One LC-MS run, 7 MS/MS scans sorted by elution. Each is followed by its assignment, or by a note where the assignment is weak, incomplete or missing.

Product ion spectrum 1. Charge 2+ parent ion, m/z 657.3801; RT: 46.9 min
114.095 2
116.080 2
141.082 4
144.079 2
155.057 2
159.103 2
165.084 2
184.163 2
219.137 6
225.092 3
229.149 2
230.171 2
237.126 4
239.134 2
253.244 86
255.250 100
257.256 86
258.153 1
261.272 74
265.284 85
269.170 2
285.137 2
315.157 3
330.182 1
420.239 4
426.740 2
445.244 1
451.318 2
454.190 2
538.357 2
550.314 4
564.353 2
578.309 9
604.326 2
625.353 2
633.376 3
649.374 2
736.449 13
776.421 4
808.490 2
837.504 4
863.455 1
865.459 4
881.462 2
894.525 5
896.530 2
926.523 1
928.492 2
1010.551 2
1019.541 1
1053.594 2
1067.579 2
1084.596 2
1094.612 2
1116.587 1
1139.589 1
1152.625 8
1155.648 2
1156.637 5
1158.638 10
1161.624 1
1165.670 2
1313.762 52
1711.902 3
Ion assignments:
| m/z | ion |
|---|---|
| 451.318 | y1 +K[+304.2071] |
| 538.357 | y2 +S |
| 736.449 | y4 +PT |
| 837.504 | y5 +T |
| 894.525 | y6 +G |
| 420.239 | b1 +[+304.2071]-D |
| 578.309 | b3 +GT |
| 776.421 | b5 +PT |
| 863.455 | b6 +S |
| 550.314 | a3 |
| 1313.762 | parent |
Potential peptides:
#1 [+304.2071]-DGTPTSK[+304.2071] (55%)

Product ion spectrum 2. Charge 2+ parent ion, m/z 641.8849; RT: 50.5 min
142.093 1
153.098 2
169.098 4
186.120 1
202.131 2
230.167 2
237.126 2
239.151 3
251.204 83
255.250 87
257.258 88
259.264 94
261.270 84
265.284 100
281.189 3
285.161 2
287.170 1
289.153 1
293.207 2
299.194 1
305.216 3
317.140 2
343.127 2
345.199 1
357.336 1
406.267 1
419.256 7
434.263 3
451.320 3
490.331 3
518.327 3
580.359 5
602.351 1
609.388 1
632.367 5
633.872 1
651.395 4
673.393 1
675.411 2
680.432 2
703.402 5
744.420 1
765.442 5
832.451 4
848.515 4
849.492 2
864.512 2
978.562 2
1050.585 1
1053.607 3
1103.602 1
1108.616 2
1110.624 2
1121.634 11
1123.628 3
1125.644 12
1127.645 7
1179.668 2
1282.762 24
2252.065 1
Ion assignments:
| m/z | ion |
|---|---|
| 451.320 | y1 +K[+304.2071] |
| 609.388 | y3 +AS |
| 680.432 | y4 +A |
| 848.515 | y6 +PA |
| 434.263 | b1 +[+304.2071]-E |
| 602.351 | b3 +PA |
| 673.393 | b4 +A |
| 744.420 | b5 +A |
| 406.267 | a1 |
| 305.216 | cleaved tag |
Potential peptides:
#1 [+304.2071]-EPAAASK[+304.2071] with an M+1 precursor (65%)

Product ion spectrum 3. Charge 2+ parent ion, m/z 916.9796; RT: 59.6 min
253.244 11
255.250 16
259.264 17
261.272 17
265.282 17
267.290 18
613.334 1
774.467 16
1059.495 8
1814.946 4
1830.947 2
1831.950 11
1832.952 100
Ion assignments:
| m/z | ion |
|---|---|
| 774.467 | y4 |
| 1059.495 | b7 |
| 1832.952 | parent |
Potential peptides:
#1 [+304.2071]-SYSSSQDPPEK[+304.2071] (60%)

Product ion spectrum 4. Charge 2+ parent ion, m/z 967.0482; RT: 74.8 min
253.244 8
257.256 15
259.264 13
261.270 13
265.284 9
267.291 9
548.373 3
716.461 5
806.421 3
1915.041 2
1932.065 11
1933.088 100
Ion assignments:
| m/z | ion |
|---|---|
| 548.373 | y2 +PK[+304.2071] |
| 716.461 | y4 +PA |
| 806.421 | b5 |
| 1933.088 | parent |
Potential peptides:
#1 [+304.2071]-GESVEPVSQPAPK[+304.2071] (90%)
Molecular formula: C73[13C]14H143N17[15N]4O27
Error: +0.3 ppm
Bond coverage: 3 of 12
Taxon: Cricetulus griseus

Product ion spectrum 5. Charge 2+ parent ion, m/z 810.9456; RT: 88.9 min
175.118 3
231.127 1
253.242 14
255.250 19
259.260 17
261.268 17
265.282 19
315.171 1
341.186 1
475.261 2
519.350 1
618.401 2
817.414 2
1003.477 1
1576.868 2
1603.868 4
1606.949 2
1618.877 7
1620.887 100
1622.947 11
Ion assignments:
| m/z | ion |
|---|---|
| 175.118 | y1 +R |
| 475.261 | y4 +QAT |
| 817.414 | y7 +NLD |
| 1003.477 | y9 +AD |
| 519.350 | b2 +[+304.2071]-TL |
| 1620.887 | parent |
Potential peptides:
#1 [+304.2071]-TLVADNLDQATR (90%)
Molecular formula: C62[13C]7H118N18[15N]2O24
Error: -2.3 ppm
Bond coverage: 5 of 11

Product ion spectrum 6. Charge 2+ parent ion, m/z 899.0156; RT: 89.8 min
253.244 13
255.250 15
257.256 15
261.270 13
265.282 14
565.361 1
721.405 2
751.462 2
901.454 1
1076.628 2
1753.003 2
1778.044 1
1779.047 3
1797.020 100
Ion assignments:
| m/z | ion |
|---|---|
| 565.361 | y3 +GGK[+304.2071] |
| 751.462 | y5 +SV |
| 1076.628 | y8 +PEV |
| 721.405 | b4 |
| 1797.020 | parent |
Potential peptides:
#1 [+304.2071]-SVETPEVSVGGK[+304.2071] (90%)
Molecular formula: C66[13C]14H135N15[15N]4O26
Error: -0.6 ppm
Bond coverage: 3 of 11

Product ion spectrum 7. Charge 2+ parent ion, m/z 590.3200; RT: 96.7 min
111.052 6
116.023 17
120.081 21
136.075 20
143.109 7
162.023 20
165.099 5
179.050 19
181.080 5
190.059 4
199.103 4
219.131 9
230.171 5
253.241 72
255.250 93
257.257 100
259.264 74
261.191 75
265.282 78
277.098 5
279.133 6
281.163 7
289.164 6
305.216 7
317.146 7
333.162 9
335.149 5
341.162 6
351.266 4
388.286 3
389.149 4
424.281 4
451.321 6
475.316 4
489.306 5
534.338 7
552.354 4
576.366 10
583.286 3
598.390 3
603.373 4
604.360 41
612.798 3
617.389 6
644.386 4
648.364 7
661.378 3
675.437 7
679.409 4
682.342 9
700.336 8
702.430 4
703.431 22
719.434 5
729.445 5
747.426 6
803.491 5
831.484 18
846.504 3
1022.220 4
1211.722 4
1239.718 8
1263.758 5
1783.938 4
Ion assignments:
| m/z | ion |
|---|---|
| 179.050 | y1 +C[+57.0215] |
| 475.316 | b2 +[+304.2071]-IG |
| 604.360 | b3 +E |
| 703.431 | b4 +V |
| 831.484 | b5 +Q |
| 576.366 | a3 |
| 675.437 | a4 |
| 803.491 | a5 |
Potential peptides:
#1 [+304.2071]-IGEVQVAC[+57.0215] (65%)

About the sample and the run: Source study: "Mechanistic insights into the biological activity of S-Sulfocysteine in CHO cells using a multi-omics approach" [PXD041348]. Taxonomy: Cricetulus griseus. Recorded for this sample: run type: fraction series; strain: CHO-K1 GS; material: cells; extract: tryptic peptides, high pH reversed-phase fraction; fraction: fraction 2. The sample was digested using trypsin. The instrument was timsTOF Pro.